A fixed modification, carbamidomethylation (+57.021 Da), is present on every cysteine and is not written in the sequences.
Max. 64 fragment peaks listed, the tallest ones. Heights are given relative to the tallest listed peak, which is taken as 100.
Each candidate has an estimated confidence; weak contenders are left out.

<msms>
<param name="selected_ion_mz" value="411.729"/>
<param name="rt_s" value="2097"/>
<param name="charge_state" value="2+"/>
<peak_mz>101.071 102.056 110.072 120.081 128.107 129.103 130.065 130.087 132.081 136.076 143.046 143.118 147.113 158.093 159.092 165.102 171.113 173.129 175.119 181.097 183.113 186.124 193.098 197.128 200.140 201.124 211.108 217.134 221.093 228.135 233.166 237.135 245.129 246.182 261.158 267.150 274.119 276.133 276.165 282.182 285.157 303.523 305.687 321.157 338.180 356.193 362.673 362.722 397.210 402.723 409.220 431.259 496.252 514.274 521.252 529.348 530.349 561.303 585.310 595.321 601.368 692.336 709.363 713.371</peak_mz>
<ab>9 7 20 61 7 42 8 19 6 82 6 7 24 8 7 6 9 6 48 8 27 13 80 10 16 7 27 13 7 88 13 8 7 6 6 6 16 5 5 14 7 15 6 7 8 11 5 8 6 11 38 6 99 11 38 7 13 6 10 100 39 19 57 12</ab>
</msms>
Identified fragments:
  175.119 y1
  338.180 y2
  409.220 y3
  496.252 y4
  595.321 y5
  709.363 y6
  228.135 b2
  158.093 y1-NH3
  321.157 y2-NH3
  692.336 y6-NH3
  211.108 b2-NH3
  397.210 b4-NH3
  200.140 a2
  402.723 prec-H2O++
  136.076 Y immonium
Proposed peptides:
#1 LNVSAYR (99%)
Modified residues: none
Chemical formula: C36H59N11O11
Monoisotopic mass: 821.4396 Da
Bond coverage: 6 of 6
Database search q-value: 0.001
Neutral mass: 821.443 Da

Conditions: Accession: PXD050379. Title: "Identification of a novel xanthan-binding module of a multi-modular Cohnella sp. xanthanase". Origin (species): Cohnella sp. Recorded for this sample: strain: 56 VKM B-36720; genome: JAZDQE000000000; material: culture supernatant (secretome); extract: in-gel tryptic digest. Peptides were produced with trypsin as the protease. Instrument = Q Exactive HF; fragmentation = HCD.